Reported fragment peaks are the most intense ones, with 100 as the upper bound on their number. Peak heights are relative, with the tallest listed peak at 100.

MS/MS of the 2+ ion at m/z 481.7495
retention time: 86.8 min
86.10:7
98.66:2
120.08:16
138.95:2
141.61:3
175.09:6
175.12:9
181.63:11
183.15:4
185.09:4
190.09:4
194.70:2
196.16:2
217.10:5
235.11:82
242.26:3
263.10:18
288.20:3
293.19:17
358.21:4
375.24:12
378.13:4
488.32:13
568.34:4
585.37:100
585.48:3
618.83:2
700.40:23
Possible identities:
#1 DFDPLSLR | 0.99
PTMs: none | Formula: C43H67N11O14 | Calculated mass: 961.4869 Da | Mass error: -2.5 ppm | Explained intensity: 85% | Bond coverage: 6 of 7 | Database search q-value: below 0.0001 | Neutral mass: 961.484 Da | Stretches of unproven order: D1-F2
Interpreted peaks:
m/z 585.37: y5
m/z 235.11: a2
m/z 700.40: y6
m/z 263.10: b2
m/z 293.19: y5 2+
m/z 120.08: F immonium
m/z 488.32: y4
m/z 375.24: y3
m/z 175.12: y1
m/z 86.10: L/I immonium
m/z 378.13: b3
m/z 568.34: y5-NH3
m/z 358.21: y3-NH3
m/z 288.20: y2

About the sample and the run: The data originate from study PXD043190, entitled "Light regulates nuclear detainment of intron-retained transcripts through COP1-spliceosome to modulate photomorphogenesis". Species sampled: Arabidopsis thaliana. Sample details: genotype: DCS1 overexpression (YFP tag); treatment: immunoprecipitation bait DCS1 (YFP tag). Digestion protease: trypsin. Precursors were fragmented using HCD; instrument: Orbitrap Fusion.